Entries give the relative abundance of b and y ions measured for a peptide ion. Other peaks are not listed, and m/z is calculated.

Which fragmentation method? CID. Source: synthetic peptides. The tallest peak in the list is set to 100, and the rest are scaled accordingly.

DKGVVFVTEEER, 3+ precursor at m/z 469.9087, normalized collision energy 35
BEGIN PEAKS
(175.119, 14.6) y1
(200.613, 3.7) b4++
(217.106, 3.7) y3++
(244.129, 8.5) b2
(250.147, 4.9) b5++
(281.627, 6.1) y4++
(301.151, 6.1) b3
(304.162, 53.7) y2
(323.682, 13.4) b6++
(332.151, 87.8) y5++
(373.216, 95.1) b7++
(381.685, 35.4) y6++
(400.219, 15.9) b4
(423.740, 85.4) b8++
(433.204, 47.6) y3
(455.219, 46.3) y7++
(488.261, 29.3) b9++
(499.287, 26.8) b5
(504.753, 20.7) y8++
(552.782, 18.3) b10++
(554.288, 11.0) y9++
(562.247, 56.1) y4
(582.798, 11.0) y10++
(617.304, 31.7) b11++
(646.356, 72.0) b6
(663.294, 100.0) y5
(745.424, 40.2) b7
(762.363, 8.5) y6
(846.472, 2.4) b8
(975.515, 2.4) b9
END PEAKS

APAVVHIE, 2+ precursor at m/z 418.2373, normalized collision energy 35
BEGIN PEAKS
(148.060, 2.0) y1
(169.097, 13.0) b2
(240.134, 6.0) b3
(261.145, 6.0) y2
(288.169, 2.0) b6++
(298.674, 1.0) y5++
(334.192, 4.0) y6++
(339.203, 12.0) b4
(344.711, 6.0) b7++
(382.719, 100.0) y7++
(398.203, 6.0) y3
(438.271, 2.0) b5
(497.272, 24.0) y4
(575.330, 9.0) b6
(596.340, 12.0) y5
(667.377, 43.0) y6
(688.414, 4.0) b7
(764.430, 2.0) y7
END PEAKS

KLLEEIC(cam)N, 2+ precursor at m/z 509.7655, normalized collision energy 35
BEGIN PEAKS
(242.186, 6.0) b2
(242.660, 2.0) b4++
(293.091, 79.0) y2
(355.270, 23.0) b3
(363.723, 8.0) b6++
(406.175, 36.0) y3
(443.739, 32.0) b7++
(484.313, 43.0) b4
(535.218, 30.0) y4
(613.356, 43.0) b5
(664.261, 26.0) y5
(726.440, 98.0) b6
(777.345, 11.0) y6
(886.470, 100.0) b7
(890.429, 3.0) y7
END PEAKS

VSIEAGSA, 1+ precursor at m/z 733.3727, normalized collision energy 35
BEGIN PEAKS
(300.192, 5.7) b3
(305.146, 5.7) y4
(429.234, 64.2) b4
(434.188, 37.7) y5
(500.271, 60.4) b5
(547.272, 32.1) y6
(557.293, 52.8) b6
(634.304, 5.7) y7
(644.325, 100.0) b7
END PEAKS

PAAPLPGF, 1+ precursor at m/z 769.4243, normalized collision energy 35
BEGIN PEAKS
(240.134, 11.0) b3
(320.160, 84.0) y3
(337.187, 8.0) b4
(433.245, 3.0) y4
(450.271, 100.0) b5
(530.297, 86.0) y5
(547.324, 5.0) b6
(601.334, 32.0) y6
(604.345, 26.0) b7
(672.372, 1.0) y7
END PEAKS

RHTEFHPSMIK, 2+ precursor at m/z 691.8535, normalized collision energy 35
BEGIN PEAKS
(260.197, 4.3) y2
(294.167, 2.9) b2
(391.237, 8.6) y3
(404.696, 7.1) b6++
(430.228, 2.9) y7++
(453.222, 2.9) b7++
(478.269, 5.7) y4
(496.738, 22.9) b8++
(524.258, 22.9) b4
(545.273, 7.1) y9++
(562.259, 54.3) b9++
(575.322, 55.7) y5
(613.803, 5.7) y10++
(618.801, 90.0) b10++
(671.326, 30.0) b5
(712.381, 4.3) y6
(808.385, 100.0) b6
(859.449, 12.9) y7
(905.438, 2.9) b7
(988.492, 2.9) y8
(992.470, 2.9) b8
(1089.540, 7.1) y9
(1123.510, 8.6) b9
(1226.599, 10.0) y10
(1236.594, 7.1) b10
END PEAKS

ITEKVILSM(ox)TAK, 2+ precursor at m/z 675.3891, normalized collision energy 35
BEGIN PEAKS
(319.198, 4.3) y3
(344.182, 4.3) b3
(466.233, 8.7) y4
(472.277, 15.2) b4
(503.802, 13.0) y9++
(553.265, 58.7) y5
(568.323, 10.9) y10++
(571.345, 43.5) b5
(602.336, 13.0) b11++
(618.847, 28.3) y11++
(666.349, 100.0) y6
(684.429, 15.2) b6
(779.433, 100.0) y7
(797.513, 26.1) b7
(878.502, 73.9) y8
(884.545, 6.5) b8
(1006.597, 13.0) y9
(1135.639, 8.7) y10
(1203.665, 6.5) b11
END PEAKS

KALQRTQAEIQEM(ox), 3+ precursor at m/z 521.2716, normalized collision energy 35
BEGIN PEAKS
(166.053, 6.0) y1
(295.096, 9.0) y2
(423.154, 3.0) y3
(513.788, 5.0) b9++
(561.266, 1.0) y9++
(570.330, 15.0) b10++
(625.296, 4.0) y10++
(634.359, 100.0) b11++
(698.881, 91.0) b12++
END PEAKS

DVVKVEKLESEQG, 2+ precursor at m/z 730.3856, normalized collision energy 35
BEGIN PEAKS
(215.103, 13.0) b2
(314.171, 17.4) b3
(399.740, 17.4) b7++
(420.173, 13.0) y4
(442.266, 26.1) b4
(456.282, 21.7) b8++
(460.222, 8.7) y8++
(509.756, 4.3) y9++
(520.803, 13.0) b9++
(541.334, 69.6) b5
(549.215, 13.0) y5
(573.804, 39.1) y10++
(623.338, 56.5) y11++
(628.840, 13.0) b11++
(662.299, 26.1) y6
(670.377, 60.9) b6
(672.872, 39.1) y12++
(692.870, 100.0) b12++
(790.394, 34.8) y7
(798.472, 17.4) b7
(911.556, 39.1) b8
(919.437, 73.9) y8
(1018.505, 87.0) y9
(1040.599, 47.8) b9
(1127.631, 21.7) b10
(1146.600, 34.8) y10
(1245.668, 4.3) y11
(1256.673, 39.1) b11
END PEAKS

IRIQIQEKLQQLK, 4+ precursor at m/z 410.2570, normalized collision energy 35
BEGIN PEAKS
(253.169, 7.0) y6+++
(256.171, 17.0) b4++
(270.192, 8.0) b2
(312.713, 18.0) b5++
(315.203, 1.0) y5++
(338.870, 13.0) y8+++
(374.905, 2.0) b9+++
(376.742, 26.0) b6++
(379.250, 4.0) y6++
(383.277, 12.0) b3
(388.255, 2.0) y3
(419.250, 2.0) y10+++
(443.771, 29.0) y7++
(456.945, 31.0) y11+++
(460.277, 2.0) b11+++
(497.972, 4.0) b12+++
(505.311, 2.0) b8++
(507.801, 100.0) y8++
(508.979, 49.0) y12+++
(511.335, 42.0) b4
(516.314, 6.0) y4
(564.343, 30.0) y9++
(624.419, 5.0) b5
(628.372, 3.0) y10++
(629.398, 2.0) y5
END PEAKS

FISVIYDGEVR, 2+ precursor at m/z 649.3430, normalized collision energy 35
BEGIN PEAKS
(261.160, 19.0) b2
(274.187, 5.0) y2
(348.192, 7.0) b3
(403.230, 2.0) y3
(426.217, 2.0) y7++
(447.260, 14.0) b4
(460.251, 14.0) y4
(519.267, 5.0) y9++
(560.344, 23.0) b5
(575.278, 25.0) y5
(723.408, 6.0) b6
(738.342, 100.0) y6
(838.435, 8.0) b7
(851.426, 78.0) y7
(895.456, 1.0) b8
(950.494, 16.0) y8
(1024.499, 3.0) b9
(1037.526, 98.0) y9
(1123.567, 3.0) b10
END PEAKS

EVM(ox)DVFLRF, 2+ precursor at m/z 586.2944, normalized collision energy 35
BEGIN PEAKS
(166.086, 2.6) y1
(229.118, 2.6) b2
(322.187, 65.4) y2
(376.154, 3.8) b3
(435.271, 100.0) y3
(472.239, 20.5) y7++
(491.181, 3.8) b4
(503.755, 69.2) b8++
(521.773, 2.6) y8++
(582.340, 46.1) y4
(681.408, 10.3) y5
(737.317, 5.1) b6
(796.435, 26.9) y6
(850.401, 10.3) b7
(943.471, 14.1) y7
(1006.503, 5.1) b8
END PEAKS